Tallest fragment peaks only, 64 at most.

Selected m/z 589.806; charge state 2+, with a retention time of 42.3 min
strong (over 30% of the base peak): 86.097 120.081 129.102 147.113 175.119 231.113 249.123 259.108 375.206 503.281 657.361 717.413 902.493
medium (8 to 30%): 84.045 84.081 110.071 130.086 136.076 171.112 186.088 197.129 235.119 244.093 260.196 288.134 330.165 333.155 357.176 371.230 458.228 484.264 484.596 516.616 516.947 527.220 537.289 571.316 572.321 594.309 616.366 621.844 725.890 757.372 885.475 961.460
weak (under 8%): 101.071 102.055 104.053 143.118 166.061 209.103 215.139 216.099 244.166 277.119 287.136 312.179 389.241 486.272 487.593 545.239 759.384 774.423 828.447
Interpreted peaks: y1 (147.113) | y2 (260.196) | y3 (389.241) | y4 (503.281) | y5 (616.366) | y6 (717.413) | y8 (902.493) | b2 (277.119) | y1-H2O (129.102) | y1-NH3 (130.086) | y3-H2O (371.230) | y7-NH3 (828.447) | b2-H2O (259.108) | b5-H2O (545.239) | a1 (102.055) | a2 (249.123) | internal-GQ (186.088) | internal-TI-H2O (197.129) | internal-TI (215.139) | internal-NE-CO (216.099) | internal-NE (244.093) | internal-GQT (287.136) | internal-FGQ (333.155) | internal-INE (357.176) | imm. E-H2O (84.045) | imm. K-NH3 (84.081) | imm. L/I (86.097) | imm. Q (101.071) | imm. F (120.081)
Best match: EFGQTINELK, firm, 99%
Mods: none; Elemental formula: C52H83N13O18; Share of listed intensity explained: 57%; Backbone bonds with an ion: 7 of 9; From protein: Phenylalanine--tRNA ligase alpha subunit (pheS, A0ABY0UYH9); Location: 54-63; Residues the ladder does not order: E1-F2, G3-Q4

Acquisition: The origin of the sample is Maribacter sp. MAR_2009_72. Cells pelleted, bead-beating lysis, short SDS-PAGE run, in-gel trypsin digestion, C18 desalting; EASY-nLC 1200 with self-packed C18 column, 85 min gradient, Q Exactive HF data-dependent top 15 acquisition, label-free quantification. The sample: strain: MAR_2009_72 (DSM 29384); material: cells; medium: HaHa_100V with 0.3 g/L casamino acids; treatment: galactose; dose: 2 g/L; time: harvest at OD600 0.25. The digestion used trypsin. Precursors were fragmented using HCD; instrument: Q Exactive HF.